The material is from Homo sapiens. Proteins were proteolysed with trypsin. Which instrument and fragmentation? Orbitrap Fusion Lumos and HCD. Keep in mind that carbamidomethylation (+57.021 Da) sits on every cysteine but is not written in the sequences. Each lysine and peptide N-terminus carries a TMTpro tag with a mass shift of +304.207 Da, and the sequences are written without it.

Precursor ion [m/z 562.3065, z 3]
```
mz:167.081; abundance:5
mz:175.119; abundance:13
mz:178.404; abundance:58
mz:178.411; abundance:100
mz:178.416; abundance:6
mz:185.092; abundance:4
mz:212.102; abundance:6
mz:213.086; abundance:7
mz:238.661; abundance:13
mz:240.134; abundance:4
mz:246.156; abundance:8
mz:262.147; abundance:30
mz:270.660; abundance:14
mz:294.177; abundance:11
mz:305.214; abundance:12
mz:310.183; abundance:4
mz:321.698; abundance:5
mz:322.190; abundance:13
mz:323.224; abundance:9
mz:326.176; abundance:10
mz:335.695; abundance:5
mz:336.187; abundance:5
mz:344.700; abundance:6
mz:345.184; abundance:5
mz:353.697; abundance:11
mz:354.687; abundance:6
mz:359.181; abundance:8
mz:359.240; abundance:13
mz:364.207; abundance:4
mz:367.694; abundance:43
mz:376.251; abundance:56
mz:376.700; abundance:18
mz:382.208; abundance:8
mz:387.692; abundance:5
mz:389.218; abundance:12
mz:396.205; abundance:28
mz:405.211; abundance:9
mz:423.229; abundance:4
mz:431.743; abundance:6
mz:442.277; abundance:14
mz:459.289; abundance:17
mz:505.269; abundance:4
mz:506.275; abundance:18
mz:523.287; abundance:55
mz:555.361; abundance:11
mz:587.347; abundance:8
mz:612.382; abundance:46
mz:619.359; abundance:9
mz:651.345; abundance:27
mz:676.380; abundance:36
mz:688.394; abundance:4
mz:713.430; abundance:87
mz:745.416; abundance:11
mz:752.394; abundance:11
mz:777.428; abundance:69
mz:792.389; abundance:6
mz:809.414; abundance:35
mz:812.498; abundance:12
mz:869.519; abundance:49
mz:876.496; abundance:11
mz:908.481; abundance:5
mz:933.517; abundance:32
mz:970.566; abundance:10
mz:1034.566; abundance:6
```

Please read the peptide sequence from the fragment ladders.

Neutral mass 1683.898 Da (precursor m/z 562.3065, 3+).

y ladder, read from the C-terminal end, beginning with water plus a proton (19.018):
y1 175.119: +156.101 = R
y2 246.156: +71.037 = A
y3 359.240: +113.084 = L/I
y4 506.275: +147.035 = M(+15.99)
y5 619.359: +113.084 = L/I
y6 676.380: +57.021 = G
y7 777.428: +101.048 = T
y8 876.496: +99.068 = V
y9 933.517: +57.021 = G
y10 1034.566: +101.049 = T
Spacing between the final y ion and MH+: 650.34 = a stretch of undetermined residues

b series read N-terminus first; origin at a proton (1.007):
b1 376.251: +375.244 = A with the terminal +304.21
b2 523.287: +147.036 = M(+15.99)
b3 651.345: +128.058 = Q
b4 752.394: +101.049 = T
b5 809.414: +57.020 = G
b6 908.481: +99.067 = V

Peptide match AM(ox)QTGVTGIM(ox)IAR; calc. mass 1683.897 Da. Telling L from I takes more than these masses.

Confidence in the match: high, 99%
Interpreted peaks: 175.119 y1, 246.156 y2, 305.214 whole tag, 310.183 y5++, 359.240 y3, 376.251 b1, 389.218 y7++, 442.277 y4-CH4SO, 459.289 b2-CH4SO, 506.275 y4, 523.287 b2, 555.361 y5-CH4SO, 587.347 b3-CH4SO, 612.382 y6-CH4SO, 619.359 y5, 651.345 b3, 676.380 y6, 688.394 b4-CH4SO, 713.430 y7-CH4SO, 745.416 b5-CH4SO, 752.394 b4, 777.428 y7, 792.389 b5-NH3, 809.414 b5, 812.498 y8-CH4SO, 869.519 y9-CH4SO, 876.496 y8, 908.481 b6, 933.517 y9, 970.566 y10-CH4SO, 1034.566 y10